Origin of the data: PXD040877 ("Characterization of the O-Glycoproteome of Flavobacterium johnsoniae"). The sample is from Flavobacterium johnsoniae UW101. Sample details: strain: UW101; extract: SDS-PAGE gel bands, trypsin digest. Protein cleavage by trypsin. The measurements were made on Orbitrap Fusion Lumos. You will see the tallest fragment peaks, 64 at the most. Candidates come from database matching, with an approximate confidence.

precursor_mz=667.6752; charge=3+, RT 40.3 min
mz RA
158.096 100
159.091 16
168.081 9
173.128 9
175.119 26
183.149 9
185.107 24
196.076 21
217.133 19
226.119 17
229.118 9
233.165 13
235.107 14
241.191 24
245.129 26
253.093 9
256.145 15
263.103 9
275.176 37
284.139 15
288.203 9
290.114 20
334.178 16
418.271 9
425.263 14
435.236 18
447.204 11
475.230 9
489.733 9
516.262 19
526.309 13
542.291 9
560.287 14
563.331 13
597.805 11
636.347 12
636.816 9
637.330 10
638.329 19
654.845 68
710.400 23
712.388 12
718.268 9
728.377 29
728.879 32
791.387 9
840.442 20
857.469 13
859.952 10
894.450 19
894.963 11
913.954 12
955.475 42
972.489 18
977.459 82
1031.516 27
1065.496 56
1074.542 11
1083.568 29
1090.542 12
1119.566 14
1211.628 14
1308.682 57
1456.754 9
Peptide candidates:
1. (+26.02)-WAYVFPQKDQWTHLR (confidence 85%)
2. none of these (confidence 15%)
Mass error: -1.0 ppm
Matched intensity: 39%
Species: Flavobacterium johnsoniae
Measured neutral mass: 2000.004 Da
Stretches of unproven order: none
Fragment assignments:
654.85	y10²⁺
1308.68	y10
955.48	y7
728.88	y11²⁺ isotope
1083.57	y8
728.38	y11²⁺
175.12	y1
185.11	a1
840.44	y6
334.18	int(AYV)
159.09	imm(W)
284.14	b2
256.15	a2
1211.63	y9
425.26	y3
526.31	y4
712.39	y5
913.95	b14²⁺
447.20	b3
894.96	y14²⁺
597.81	y9-NH3²⁺
288.20	y2
542.29	y8²⁺